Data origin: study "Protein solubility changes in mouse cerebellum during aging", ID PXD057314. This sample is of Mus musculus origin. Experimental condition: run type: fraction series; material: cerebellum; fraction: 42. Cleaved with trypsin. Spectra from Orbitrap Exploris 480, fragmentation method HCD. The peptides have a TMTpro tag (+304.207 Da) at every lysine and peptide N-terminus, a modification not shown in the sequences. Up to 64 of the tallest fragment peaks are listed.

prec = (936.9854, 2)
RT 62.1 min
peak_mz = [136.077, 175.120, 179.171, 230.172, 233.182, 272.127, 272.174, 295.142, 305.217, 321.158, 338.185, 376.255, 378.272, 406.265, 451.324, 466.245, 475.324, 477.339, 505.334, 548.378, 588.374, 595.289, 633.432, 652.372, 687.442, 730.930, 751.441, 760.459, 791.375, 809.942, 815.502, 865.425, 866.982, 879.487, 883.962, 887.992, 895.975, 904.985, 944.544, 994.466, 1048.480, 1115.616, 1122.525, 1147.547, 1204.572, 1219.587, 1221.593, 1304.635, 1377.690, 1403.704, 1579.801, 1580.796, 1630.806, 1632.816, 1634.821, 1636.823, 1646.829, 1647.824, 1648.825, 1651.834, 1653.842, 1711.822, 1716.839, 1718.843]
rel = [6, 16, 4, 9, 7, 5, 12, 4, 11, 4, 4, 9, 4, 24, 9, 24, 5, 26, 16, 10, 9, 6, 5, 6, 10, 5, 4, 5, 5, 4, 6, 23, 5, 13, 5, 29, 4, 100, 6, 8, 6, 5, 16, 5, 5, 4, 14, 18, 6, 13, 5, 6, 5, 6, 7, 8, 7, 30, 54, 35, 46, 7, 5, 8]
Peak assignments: 175.120 y1 +R; 338.185 y2 +Y; 466.245 y4 +GA; 595.289 y5 +E; 865.425 y8 +GNV; 994.466 y9 +E; 1122.525 y10 +Q; 1221.593 y11 +V; 406.265 b1 +T; 505.334 b2 +V; 652.372 b3 +M[Oxidation]; 751.441 b4 +V; 321.158 y2-NH3; 791.375 y7-NH3; 1204.572 y11-NH3; 1304.635 y12-CH4SO; 1403.704 y13-CH4SO; 588.374 b3-CH4SO; 687.442 b4-CH4SO; 815.502 b5-CH4SO; 944.544 b6-CH4SO; 1115.616 b8-CH4SO; 378.272 a1; 477.339 a2; 904.985 precursor-CH4SO²⁺; 136.077 immonium Y; 305.217 tag ion
Best match: TVM[Oxidation]VQEGNVEGAYR
Reliability: 0.99
Modified residues: oxidation on M3 | Theoretical neutral mass: 1871.9372 Da | Source protein: Small ribosomal subunit protein bS21m (Mrps21, P58059) | Location: 11-24 | Species: Mus musculus | Precursor neutral mass: 1871.956 Da | Order taken from the database: G7-V9, G11-A12